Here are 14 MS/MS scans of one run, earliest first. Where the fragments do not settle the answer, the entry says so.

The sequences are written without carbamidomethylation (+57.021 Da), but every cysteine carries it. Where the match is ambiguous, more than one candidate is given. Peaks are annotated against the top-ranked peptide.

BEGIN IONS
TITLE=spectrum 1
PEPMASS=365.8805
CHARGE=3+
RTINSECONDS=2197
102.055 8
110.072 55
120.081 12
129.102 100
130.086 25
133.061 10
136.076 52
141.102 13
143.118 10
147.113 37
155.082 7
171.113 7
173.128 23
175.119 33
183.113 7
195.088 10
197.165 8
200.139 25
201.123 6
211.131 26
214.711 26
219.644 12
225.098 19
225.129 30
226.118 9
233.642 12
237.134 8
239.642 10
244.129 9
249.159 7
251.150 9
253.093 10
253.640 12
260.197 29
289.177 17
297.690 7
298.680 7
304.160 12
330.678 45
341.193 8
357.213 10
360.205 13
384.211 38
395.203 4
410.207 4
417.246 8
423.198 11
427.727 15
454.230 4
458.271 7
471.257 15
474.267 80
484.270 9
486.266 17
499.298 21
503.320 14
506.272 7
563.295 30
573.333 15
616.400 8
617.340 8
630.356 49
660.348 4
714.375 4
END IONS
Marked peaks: 175.119 = y1 | 417.246 = y3 | 474.267 = y4 | 573.333 = y5 | 630.356 = y6 | 384.211 = y7 2+ | 427.727 = y8 2+ | 484.270 = y9 2+ | 233.642 = b4 2+ | 225.129 = b4-NH3 2+ | 506.272 = b5-NH3 | 253.640 = b5-NH3 2+ | 360.205 = p-NH3 3+ | 395.203 = ISHG internal | 110.072 = immonium H
Best hit: KISHGVGVE(+14.02)R 70%; or none of these 30%

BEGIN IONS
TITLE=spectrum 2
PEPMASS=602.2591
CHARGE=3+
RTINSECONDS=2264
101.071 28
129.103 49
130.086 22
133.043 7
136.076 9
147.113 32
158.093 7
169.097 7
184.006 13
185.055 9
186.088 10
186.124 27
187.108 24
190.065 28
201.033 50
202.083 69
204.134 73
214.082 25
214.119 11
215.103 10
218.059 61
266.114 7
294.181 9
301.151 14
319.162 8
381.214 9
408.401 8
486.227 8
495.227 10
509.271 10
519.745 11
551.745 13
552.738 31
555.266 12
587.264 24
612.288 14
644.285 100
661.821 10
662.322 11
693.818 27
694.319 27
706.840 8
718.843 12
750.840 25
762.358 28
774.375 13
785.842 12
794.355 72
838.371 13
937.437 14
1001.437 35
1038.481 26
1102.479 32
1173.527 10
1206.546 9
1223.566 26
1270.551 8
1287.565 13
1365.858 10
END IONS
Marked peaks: 147.113 = y1 | 204.134 = y2 | 319.162 = y3 | 838.371 = y7 | 1001.437 = y8 | 1102.479 = y9 | 551.745 = y9 2+ | 1173.527 = y10 | 587.264 = y10 2+ | 1287.565 = y11 | 644.285 = y11 2+ | 693.818 = y12 2+ | 750.840 = y13 2+ | 794.355 = y14 2+ | 218.059 = b2 | 129.103 = y1-H2O | 130.086 = y1-NH3 | 186.124 = y2-H2O | 187.108 = y2-NH3 | 301.151 = y3-H2O | 774.375 = y7-CH4SO | 937.437 = y8-CH4SO | 1038.481 = y9-CH4SO | 519.745 = y9-CH4SO 2+ | 555.266 = y10-CH4SO 2+ | 1223.566 = y11-CH4SO | 612.288 = y11-CH4SO 2+ | 661.821 = y12-CH4SO 2+ | 718.843 = y13-CH4SO 2+ | 762.358 = y14-CH4SO 2+ | 785.842 = y14-NH3 2+ | 190.065 = a2 | 158.093 = NA-CO internal | 186.088 = NA internal | 202.083 = SN internal | 214.119 = NV internal | 133.043 = immonium C(cam) | 136.076 = immonium Y | 662.322 = y12-CH4SO 2+ isotope | 694.319 = y12 2+ isotope
Best hit: GCSNVNATYSM(+15.99)RD(+14.02)DGK 60%; or GCSNVNATYSM(+15.99)R(+14.02)DDGK 20%; or none of these 20%

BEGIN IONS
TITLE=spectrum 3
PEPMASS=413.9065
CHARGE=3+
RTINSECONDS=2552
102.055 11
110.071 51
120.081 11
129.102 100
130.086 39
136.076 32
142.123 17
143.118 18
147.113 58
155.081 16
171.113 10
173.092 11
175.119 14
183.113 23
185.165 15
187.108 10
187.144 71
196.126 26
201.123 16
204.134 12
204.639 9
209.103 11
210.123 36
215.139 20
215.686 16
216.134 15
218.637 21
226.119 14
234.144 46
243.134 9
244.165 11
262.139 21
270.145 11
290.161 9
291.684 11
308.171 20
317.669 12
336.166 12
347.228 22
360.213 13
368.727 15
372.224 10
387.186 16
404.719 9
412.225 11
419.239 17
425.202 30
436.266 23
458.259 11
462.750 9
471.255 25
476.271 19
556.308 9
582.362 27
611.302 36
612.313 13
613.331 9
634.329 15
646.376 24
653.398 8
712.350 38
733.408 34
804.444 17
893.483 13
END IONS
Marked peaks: none made
Best hit: unassigned

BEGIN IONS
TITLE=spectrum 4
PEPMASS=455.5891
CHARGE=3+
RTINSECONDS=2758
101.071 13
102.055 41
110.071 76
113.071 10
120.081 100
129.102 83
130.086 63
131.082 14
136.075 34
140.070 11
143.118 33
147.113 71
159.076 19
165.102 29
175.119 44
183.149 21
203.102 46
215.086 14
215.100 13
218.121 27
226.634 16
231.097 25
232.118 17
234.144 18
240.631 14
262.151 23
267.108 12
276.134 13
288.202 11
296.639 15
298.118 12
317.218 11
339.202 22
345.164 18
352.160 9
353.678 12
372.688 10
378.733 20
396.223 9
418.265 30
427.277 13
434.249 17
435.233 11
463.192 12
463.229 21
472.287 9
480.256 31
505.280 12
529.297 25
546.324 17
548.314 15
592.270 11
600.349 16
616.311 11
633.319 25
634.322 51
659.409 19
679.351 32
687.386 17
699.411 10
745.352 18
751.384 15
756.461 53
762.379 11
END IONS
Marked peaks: 147.113 = y1 | 317.218 = y3 | 418.265 = y4 | 546.324 = y5 | 659.409 = y6 | 756.461 = y7 | 378.733 = y7 2+ | 480.256 = b4 | 240.631 = b4 2+ | 353.678 = b6 2+ | 129.102 = y1-H2O | 130.086 = y1-NH3 | 529.297 = y5-NH3 | 434.249 = y8-H2O 2+ | 463.229 = b4-NH3 | 232.118 = b4-NH3 2+ | 592.270 = b5-NH3 | 296.639 = b5-NH3 2+ | 345.164 = b6-NH3 2+ | 339.202 = PLQ internal | 352.160 = S(+27.99)VH internal | 101.071 = immonium Q | 102.055 = immonium E | 110.071 = immonium H
Best hit: KS(+27.99)VHEPLQTGIK 40%; or (+27.99)-KSVHEPLQTGIK 30%; or K(+27.99)SVHEPLQTGIK 15%

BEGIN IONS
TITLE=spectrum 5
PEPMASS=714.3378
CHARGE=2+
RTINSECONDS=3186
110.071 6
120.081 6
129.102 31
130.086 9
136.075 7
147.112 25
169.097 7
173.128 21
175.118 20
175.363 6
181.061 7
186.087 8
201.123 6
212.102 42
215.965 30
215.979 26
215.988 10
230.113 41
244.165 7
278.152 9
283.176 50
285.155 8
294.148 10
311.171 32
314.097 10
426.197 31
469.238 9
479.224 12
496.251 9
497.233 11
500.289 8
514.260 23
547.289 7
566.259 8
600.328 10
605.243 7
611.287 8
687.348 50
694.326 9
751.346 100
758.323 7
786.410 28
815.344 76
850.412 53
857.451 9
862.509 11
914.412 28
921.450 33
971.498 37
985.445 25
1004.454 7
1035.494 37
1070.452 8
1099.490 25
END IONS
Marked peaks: 147.112 = y1 | 278.152 = y2 | 611.287 = y5 | 758.323 = y6 | 815.344 = y7 | 914.412 = y8 | 985.445 = y9 | 1099.490 = y10 | 230.113 = b3 | 514.260 = b6 | 129.102 = y1-H2O | 130.086 = y1-NH3 | 694.326 = y6-CH4SO | 751.346 = y7-CH4SO | 850.412 = y8-CH4SO | 921.450 = y9-CH4SO | 1035.494 = y10-CH4SO | 212.102 = b3-H2O | 311.171 = b4-H2O | 426.197 = b5-NH3 | 496.251 = b6-H2O | 497.233 = b6-NH3 | 285.155 = VNA internal
Best hit: AGTVNAVGM(+15.99)GM(+31.99)LMK 75%; or AGTVNAVGM(+15.99)GMLM(+31.99)K 5%; or none of these 20%

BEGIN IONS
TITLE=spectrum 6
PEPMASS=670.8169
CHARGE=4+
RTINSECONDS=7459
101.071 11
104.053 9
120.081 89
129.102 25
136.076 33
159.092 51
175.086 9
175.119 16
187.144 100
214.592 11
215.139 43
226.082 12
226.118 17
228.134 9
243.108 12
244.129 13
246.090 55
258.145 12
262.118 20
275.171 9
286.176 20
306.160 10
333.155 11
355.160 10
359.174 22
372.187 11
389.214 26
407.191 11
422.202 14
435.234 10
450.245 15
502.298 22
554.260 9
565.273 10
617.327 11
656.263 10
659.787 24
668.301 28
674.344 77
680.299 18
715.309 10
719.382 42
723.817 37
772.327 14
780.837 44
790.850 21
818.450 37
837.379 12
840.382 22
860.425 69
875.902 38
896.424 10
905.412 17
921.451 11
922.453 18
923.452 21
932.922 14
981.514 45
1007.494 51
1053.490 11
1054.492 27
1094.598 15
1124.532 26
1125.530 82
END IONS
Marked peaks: 1007.494 = y8 | 244.129 = b2 | 407.191 = b3 | 554.260 = b4 | 905.412 = b7 | 659.787 = b11 2+ | 723.817 = b12 2+ | 780.837 = b13 2+ | 837.379 = b14 2+ | 129.102 = y1-H2O | 226.118 = b2-H2O | 715.309 = b12-NH3 2+ | 772.327 = b13-NH3 2+ | 656.263 = PDSNQN internal | 101.071 = immonium Q | 120.081 = immonium F | 136.076 = immonium Y | 159.092 = immonium W
Best hit: DKYFVDHPDSNQNISW(+31.99)GDINRK 35%; or none of these 65%

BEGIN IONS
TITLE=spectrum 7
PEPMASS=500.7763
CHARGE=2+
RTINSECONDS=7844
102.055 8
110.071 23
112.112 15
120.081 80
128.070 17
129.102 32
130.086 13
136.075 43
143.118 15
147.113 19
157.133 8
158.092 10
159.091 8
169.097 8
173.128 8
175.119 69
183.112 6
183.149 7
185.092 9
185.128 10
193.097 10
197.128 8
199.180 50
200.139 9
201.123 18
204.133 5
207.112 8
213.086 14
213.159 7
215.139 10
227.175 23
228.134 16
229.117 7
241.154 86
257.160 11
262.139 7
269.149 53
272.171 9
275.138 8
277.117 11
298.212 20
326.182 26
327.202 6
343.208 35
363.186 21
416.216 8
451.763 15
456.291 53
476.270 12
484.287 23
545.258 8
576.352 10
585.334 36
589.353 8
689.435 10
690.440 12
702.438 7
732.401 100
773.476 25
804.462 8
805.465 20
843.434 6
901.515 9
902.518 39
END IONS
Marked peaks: 175.119 = y1 | 343.208 = y3 | 456.291 = y4 | 585.334 = y5 | 732.401 = y6 | 269.149 = b2 | 416.216 = b3 | 545.258 = b4 | 158.092 = y1-NH3 | 326.182 = y3-NH3 | 843.434 = y7-H2O | 112.112 = a1 | 241.154 = a2 | 169.097 = PA internal | 277.117 = EF internal | 102.055 = immonium E | 120.081 = immonium F
Best hit: (+26.02)-LEFEIPAR 85%; or none of these 15%
Error: -0.9 ppm

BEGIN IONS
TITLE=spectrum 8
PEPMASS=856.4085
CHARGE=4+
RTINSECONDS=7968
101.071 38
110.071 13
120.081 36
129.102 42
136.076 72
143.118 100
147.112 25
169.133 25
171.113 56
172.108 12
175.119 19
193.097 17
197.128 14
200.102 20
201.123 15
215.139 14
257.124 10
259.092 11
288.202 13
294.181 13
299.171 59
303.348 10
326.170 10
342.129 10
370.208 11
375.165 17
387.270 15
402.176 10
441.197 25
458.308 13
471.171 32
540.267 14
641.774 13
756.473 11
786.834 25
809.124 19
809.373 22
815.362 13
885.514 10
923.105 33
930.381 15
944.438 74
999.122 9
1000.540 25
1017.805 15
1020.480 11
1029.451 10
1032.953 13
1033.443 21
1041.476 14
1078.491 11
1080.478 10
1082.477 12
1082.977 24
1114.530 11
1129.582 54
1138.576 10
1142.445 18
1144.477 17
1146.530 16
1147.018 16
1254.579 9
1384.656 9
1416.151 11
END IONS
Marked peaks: 147.112 = y1 | 294.181 = y2 | 815.362 = y7 | 930.381 = y8 | 1029.451 = y9 | 1144.477 = y10 | 786.834 = y14 2+ | 1032.953 = y18 2+ | 1082.477 = y19 2+ | 1146.530 = y20 2+ | 1416.151 = y25 2+ | 944.438 = y25 3+ | 1017.805 = y27 3+ | 1041.476 = y28 3+ | 171.113 = b2 | 299.171 = b3 | 370.208 = b4 | 129.102 = y1-H2O | 1080.478 = y10-CH4SO | 1114.530 = y20-CH4SO 2+ | 143.118 = a2 | 169.133 = PV-CO internal | 172.108 = QA-CO internal | 197.128 = PV internal | 200.102 = QA internal | 201.123 = VT internal | 215.139 = TL internal | 257.124 = QAG internal | 326.170 = PVE internal | 441.197 = PVED internal | 540.267 = PVEDV internal | 101.071 = immonium Q | 110.071 = immonium H | 120.081 = immonium F | 136.076 = immonium Y | 1082.977 = y19 2+ isotope
Best hit: GIQAGYPVEDVKVTLYDGSFHDVDSSEM(+15.99)AFK selected as M+2 90%

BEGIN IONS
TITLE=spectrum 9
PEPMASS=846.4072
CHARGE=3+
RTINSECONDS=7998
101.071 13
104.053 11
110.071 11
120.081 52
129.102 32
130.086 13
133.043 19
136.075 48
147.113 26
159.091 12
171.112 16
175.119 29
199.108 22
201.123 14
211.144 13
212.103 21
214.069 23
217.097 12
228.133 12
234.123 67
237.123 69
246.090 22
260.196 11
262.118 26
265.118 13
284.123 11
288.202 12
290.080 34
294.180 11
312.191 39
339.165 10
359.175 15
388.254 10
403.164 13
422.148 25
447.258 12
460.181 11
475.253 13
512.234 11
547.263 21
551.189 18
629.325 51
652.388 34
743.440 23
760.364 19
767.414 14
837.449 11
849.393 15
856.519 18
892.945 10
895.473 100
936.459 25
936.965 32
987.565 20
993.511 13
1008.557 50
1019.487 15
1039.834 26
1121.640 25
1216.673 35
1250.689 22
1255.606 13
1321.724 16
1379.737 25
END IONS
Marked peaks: 147.113 = y1 | 475.253 = y4 | 629.325 = y6 | 760.364 = y7 | 129.102 = y1-H2O | 130.086 = y1-NH3 | 104.053 = immonium M
Best hit: TTDVTGSVKLQ(+0.98)EGTEMVMPGDNVK 55%; or none of these 45%

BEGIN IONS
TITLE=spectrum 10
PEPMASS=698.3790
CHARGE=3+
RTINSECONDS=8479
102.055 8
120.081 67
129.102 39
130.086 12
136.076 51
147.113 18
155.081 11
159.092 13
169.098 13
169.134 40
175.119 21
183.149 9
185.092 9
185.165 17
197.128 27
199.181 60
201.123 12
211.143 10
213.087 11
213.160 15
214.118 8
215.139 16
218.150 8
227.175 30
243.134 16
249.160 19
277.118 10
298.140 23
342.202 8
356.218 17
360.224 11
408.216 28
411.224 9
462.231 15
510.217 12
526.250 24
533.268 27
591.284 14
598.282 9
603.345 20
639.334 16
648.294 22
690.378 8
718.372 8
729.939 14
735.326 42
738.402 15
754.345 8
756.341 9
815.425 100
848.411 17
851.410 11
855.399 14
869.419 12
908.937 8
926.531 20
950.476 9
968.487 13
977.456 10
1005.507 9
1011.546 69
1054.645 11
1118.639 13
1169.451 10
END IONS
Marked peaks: 147.113 = y1 | 218.150 = y2 | 360.224 = y4 | 603.345 = y7 | 718.372 = y8 | 815.425 = y9 | 408.216 = y9 2+ | 1011.546 = y11 | 756.341 = b7 | 869.419 = b8 | 968.487 = b9 | 129.102 = y1-H2O | 130.086 = y1-NH3 | 201.123 = y2-NH3 | 213.087 = b2-H2O | 510.217 = b5-H2O | 851.410 = b8-H2O | 950.476 = b9-H2O | 102.055 = a1 | 214.118 = AAA internal | 298.140 = PAE internal | 342.202 = IDL internal | 411.224 = PAEI internal | 526.250 = PAEID internal | 639.334 = PAEIDL internal
Best hit: ETPAEIDLVLPVPDSGVAAAK selected as M+1 99%

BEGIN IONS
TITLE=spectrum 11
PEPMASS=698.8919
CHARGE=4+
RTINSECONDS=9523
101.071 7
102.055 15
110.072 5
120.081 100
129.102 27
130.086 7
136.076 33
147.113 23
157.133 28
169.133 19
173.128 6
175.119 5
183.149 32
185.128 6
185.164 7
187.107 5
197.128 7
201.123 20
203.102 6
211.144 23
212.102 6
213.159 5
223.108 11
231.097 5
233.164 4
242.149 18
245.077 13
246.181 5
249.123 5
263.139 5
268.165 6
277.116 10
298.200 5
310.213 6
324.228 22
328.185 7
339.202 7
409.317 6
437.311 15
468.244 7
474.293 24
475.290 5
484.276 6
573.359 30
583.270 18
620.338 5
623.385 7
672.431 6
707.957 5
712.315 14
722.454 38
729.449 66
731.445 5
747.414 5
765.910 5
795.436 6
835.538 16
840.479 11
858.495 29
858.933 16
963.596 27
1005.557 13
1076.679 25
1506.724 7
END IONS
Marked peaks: 147.113 = y1 | 246.181 = y2 | 474.293 = y4 | 573.359 = y5 | 672.431 = y6 | 729.449 = y7 | 858.495 = y8 | 1005.557 = y9 | 1506.724 = y14 | 858.933 = y16 2+ | 623.385 = b6 | 722.454 = b7 | 835.538 = b8 | 963.596 = b9 | 1076.679 = b10 | 129.102 = y1-H2O | 130.086 = y1-NH3 | 840.479 = y8-H2O | 183.149 = PL-CO internal | 185.164 = LV-CO internal | 211.144 = PL internal | 212.102 = NP internal | 213.159 = LV internal | 242.149 = IQ internal | 245.077 = EN(+0.98) internal | 249.123 = FE-CO internal | 268.165 = PIG internal | 277.116 = FE internal | 310.213 = PLV internal | 324.228 = LPI internal | 328.185 = VDL internal | 339.202 = QLP internal | 468.244 = PIGAE internal | 101.071 = immonium Q | 102.055 = immonium E | 120.081 = immonium F
Best hit: LKGNPLVIQLPIGAEEN(+0.98)FEGVVDLVK 90%
Error: +0.5 ppm

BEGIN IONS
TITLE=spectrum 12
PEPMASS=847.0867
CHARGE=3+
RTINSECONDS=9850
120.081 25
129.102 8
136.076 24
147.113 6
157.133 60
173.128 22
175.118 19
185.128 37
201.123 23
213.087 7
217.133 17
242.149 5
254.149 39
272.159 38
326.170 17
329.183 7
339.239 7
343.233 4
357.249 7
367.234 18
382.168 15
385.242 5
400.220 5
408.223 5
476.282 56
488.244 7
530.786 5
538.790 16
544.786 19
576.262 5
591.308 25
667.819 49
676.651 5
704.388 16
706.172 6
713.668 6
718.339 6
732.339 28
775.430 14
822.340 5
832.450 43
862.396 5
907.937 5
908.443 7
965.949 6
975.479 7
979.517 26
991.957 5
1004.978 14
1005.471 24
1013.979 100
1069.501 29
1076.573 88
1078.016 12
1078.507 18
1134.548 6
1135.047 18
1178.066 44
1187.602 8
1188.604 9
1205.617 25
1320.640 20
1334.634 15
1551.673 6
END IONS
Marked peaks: 175.118 = y1 | 476.282 = y4 | 591.308 = y5 | 704.388 = y6 | 775.430 = y7 | 832.450 = y8 | 979.517 = y9 | 1076.573 = y10 | 538.790 = y10 2+ | 1205.617 = y11 | 1320.640 = y12 | 1134.548 = y20 2+ | 1178.066 = y21 2+ | 185.128 = b2 | 272.159 = b3 | 385.242 = b4 | 862.396 = b8 | 975.479 = b9 | 1334.634 = b12 | 1187.602 = y11-H2O | 1069.501 = y19-NH3 2+ | 254.149 = b3-H2O | 367.234 = b4-H2O | 157.133 = a2 | 357.249 = a4 | 173.128 = LS-CO internal | 201.123 = LS internal | 242.149 = GAL internal | 120.081 = immonium F | 1188.604 = y11-H2O isotope
Best hit: ALSINPEVLLMDEPFGALDSLTR and a calcium ion in place of two protons (+37.947 Da), position not fixed by the fragments 90%

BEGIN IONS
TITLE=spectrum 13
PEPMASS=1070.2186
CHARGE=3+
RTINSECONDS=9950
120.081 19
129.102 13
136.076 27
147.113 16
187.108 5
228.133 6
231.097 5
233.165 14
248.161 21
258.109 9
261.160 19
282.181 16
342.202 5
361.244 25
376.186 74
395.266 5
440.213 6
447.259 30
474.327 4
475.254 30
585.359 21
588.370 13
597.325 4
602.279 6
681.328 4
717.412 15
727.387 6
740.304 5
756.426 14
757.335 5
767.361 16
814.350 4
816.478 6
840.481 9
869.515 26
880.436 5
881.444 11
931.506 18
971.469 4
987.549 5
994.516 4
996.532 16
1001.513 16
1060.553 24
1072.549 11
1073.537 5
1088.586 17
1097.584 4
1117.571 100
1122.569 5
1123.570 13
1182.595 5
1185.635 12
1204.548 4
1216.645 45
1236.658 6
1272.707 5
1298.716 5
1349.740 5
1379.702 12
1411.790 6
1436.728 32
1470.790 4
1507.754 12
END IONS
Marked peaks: 147.113 = y1 | 248.161 = y2 | 361.244 = y3 | 474.327 = y4 | 588.370 = y5 | 717.412 = y6 | 816.478 = y7 | 931.506 = y8 | 1060.553 = y9 | 1117.571 = y10 | 1216.645 = y11 | 1379.702 = y12 | 1436.728 = y13 | 1507.754 = y14 | 261.160 = b2 | 376.186 = b3 | 475.254 = b4 | 756.426 = b7 | 869.515 = b8 | 1470.790 = b14 | 129.102 = y1-H2O | 233.165 = a2 | 447.259 = a4 | 228.133 = NL internal | 231.097 = TE internal | 258.109 = EAG internal | 282.181 = PIA internal | 395.266 = PIAI internal | 597.325 = PIAISD internal | 120.081 = immonium F | 136.076 = immonium Y
Best hit: FLDVPIAISDATNLTEAGYVGEDVENILTK selected as M+1 99%

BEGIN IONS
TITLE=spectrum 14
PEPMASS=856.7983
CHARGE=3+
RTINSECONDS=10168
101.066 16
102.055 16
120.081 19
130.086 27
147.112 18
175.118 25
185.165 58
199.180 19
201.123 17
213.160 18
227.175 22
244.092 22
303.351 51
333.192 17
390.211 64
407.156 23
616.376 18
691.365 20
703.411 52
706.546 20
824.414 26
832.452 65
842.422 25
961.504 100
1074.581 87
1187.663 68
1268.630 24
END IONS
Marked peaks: 147.112 = y1 | 333.192 = y2 | 390.211 = y3 | 616.376 = y5 | 703.411 = y6 | 832.452 = y7 | 961.504 = y8 | 1074.581 = y9 | 1187.663 = y10 | 213.160 = b2 | 842.422 = b9 | 1268.630 = b13 | 130.086 = y1-NH3 | 824.414 = b9-H2O | 185.165 = a2 | 199.180 = IL-CO internal | 201.123 = IS internal | 227.175 = IL internal | 244.092 = Q(+0.98)GG internal | 102.055 = immonium E
Best hit: IVQ(+0.98)GGLDASPISEILIEESLLGWK 90%
Error: -0.1 ppm

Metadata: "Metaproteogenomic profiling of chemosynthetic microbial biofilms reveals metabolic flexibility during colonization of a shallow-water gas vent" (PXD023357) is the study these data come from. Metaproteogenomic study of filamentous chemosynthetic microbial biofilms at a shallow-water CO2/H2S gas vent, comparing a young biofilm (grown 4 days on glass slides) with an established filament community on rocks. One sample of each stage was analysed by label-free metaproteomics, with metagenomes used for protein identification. Sample conditions: organism: microbial mat metagenome (Epsilon- and Gammaproteobacteria); material: filamentous microbial biofilm; setting: shallow-water marine gas vent, about 3 m depth; extract: total protein, Laemmli buffer and urea, in-gel trypsin digest; method: label-free nanoLC-MS/MS, C18, Q Exactive HF, data-dependent acquisition. The proteins were cleaved with trypsin.